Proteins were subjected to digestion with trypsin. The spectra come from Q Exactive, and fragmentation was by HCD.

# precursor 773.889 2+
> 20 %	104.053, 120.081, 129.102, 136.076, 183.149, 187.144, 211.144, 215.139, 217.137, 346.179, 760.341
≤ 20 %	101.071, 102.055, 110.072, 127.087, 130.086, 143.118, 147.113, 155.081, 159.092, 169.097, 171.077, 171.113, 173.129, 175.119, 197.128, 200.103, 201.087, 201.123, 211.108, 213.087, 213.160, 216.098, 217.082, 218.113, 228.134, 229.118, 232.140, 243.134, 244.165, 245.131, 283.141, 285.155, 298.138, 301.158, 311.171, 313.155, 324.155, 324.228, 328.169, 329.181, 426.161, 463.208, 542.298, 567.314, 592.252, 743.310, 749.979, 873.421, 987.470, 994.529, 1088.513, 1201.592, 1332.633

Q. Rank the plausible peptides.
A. TLMLTNLPAEAC[Carbamidomethyl]GR (0.99)

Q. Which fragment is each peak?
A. a2 (187.144); y7 (760.341); b2 (215.139); int(LP) (211.144); int(LP-CO) (183.149); b3 (346.179); int(LM-CO) (217.137); Imm-M (104.053); y9 (987.470); y4 (463.208); y10 (1088.513); int(LTN) (329.181); y1 (175.119); int(AE) (201.087); int(TN) (216.098); int(NL) (228.134); int(LM) (245.131); y8 (873.421); y11 (1201.592); int(LTN-H2O) (311.171); b3-H2O (328.169); y7-NH3 (743.310); y5 (592.252); int(PAE) (298.138); b5-H2O (542.298); Imm-E (102.055); b2-H2O (197.128); y2 (232.140); int(PA) (169.097); y12 (1332.633)

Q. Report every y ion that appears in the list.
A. y1, y2, y4, y5, y7, y8, y9, y10, y11 and y12.